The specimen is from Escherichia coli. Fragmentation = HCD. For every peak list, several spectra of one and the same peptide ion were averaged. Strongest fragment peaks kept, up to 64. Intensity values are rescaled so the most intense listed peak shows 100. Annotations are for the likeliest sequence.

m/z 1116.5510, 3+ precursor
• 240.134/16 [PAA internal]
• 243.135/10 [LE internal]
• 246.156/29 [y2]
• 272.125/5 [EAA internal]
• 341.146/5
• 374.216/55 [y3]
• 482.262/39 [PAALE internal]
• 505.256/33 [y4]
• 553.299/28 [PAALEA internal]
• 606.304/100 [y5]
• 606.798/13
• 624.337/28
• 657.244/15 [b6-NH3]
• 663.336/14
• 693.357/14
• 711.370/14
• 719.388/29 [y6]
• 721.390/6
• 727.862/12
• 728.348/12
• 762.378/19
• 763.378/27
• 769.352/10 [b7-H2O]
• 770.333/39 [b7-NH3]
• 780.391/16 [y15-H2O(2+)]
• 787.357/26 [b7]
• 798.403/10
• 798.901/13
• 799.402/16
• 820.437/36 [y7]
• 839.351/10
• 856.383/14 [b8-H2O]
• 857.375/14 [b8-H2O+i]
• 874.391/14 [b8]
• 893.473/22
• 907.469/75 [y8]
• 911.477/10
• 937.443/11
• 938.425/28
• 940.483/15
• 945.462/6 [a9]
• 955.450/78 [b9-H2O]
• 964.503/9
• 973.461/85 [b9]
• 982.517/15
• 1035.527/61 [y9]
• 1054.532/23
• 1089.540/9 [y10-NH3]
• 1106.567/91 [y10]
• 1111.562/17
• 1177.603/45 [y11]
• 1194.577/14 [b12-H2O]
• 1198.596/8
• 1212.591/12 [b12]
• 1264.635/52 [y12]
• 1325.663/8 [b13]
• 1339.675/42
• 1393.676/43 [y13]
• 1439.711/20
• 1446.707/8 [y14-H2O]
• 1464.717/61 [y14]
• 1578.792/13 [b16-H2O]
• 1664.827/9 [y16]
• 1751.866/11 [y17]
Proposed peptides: {"QSSEQNLSVPAALEAASSIAESAAQSTITMQAR": 0.99}
Modified residues: none
Intensity explained: 74%
Backbone bonds with an ion: 20 of 32